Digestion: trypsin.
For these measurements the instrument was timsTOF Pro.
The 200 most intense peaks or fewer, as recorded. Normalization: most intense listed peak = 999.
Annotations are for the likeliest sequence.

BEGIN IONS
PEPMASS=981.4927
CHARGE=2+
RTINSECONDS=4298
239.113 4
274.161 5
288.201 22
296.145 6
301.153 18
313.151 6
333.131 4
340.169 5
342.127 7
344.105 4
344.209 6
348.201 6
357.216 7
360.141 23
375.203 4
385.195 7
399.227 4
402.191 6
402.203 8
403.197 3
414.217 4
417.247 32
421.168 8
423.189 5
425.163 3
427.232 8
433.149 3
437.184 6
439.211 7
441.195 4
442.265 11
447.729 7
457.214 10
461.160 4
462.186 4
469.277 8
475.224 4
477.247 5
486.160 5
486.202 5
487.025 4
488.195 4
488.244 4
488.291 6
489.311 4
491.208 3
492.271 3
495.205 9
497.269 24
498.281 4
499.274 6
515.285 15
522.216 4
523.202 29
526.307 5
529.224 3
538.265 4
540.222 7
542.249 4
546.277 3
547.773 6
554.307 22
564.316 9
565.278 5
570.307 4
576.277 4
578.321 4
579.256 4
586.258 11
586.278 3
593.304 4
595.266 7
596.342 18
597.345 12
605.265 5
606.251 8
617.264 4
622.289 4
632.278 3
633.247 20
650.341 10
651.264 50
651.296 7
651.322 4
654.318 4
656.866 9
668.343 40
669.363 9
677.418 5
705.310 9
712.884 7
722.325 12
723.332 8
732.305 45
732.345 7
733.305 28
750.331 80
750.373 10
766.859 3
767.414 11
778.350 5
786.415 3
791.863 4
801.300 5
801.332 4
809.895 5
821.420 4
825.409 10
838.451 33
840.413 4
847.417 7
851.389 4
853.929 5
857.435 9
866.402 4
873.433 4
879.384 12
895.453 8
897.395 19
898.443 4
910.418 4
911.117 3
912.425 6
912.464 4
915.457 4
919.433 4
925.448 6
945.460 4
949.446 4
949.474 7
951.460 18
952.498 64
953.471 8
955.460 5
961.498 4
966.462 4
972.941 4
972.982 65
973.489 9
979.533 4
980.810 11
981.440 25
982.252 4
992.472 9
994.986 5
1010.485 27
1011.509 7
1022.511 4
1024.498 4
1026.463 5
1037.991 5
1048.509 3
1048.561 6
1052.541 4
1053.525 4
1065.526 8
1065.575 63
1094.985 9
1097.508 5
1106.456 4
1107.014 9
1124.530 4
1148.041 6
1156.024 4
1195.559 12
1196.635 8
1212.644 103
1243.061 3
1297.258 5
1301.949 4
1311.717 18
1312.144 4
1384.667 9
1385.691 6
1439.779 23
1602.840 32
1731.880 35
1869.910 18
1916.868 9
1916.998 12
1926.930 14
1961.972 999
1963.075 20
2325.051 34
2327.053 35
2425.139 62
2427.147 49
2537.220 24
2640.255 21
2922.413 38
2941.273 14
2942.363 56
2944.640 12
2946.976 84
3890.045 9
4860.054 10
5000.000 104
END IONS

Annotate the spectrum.
1961.972 (p+), 1212.644 (y10+), 750.331 (b6+), 972.982 (p-NH3++), 952.498 (y8+), 1065.575 (y9+), 651.264 (b5+), 668.343 (y5+), 1731.880 (y14+), 838.451 (y7+), 1602.840 (y13+), 417.247 (y3+), 523.202 (b4+), 1010.485 (b8+), 360.141 (b3+), 1439.779 (y12+), 554.307 (y4+), 288.201 (y2+), 633.247 (b5-H2O+), 897.395 (b7+), 1311.717 (y11+), 1195.559 (b10+), 879.384 (b7-H2O+), 767.414 (y6+), 650.341 (y5-H2O+), 973.489 (p-NH3++ M+1), 495.205 (a4+), 857.435 (y14-H2O++), 992.472 (b8-H2O+), 421.168 (int. EYQ), 342.127 (b3-H2O+), 1048.561 (y9-NH3+), 375.203 (int. QVF), 538.265 (int. YQVF), 1124.530 (b9+), 821.420 (y7-NH3+), 651.322 (y5-NH3+)

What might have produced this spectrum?
TEEYQVFLNAVNHEIR
Confidence: high

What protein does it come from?
Uncharacterized protein (EDS130_LOCUS26369, A0A814XSZ7, Adineta ricciae), residues 207 to 222; the same sequence is also encoded elsewhere (other genes: 1).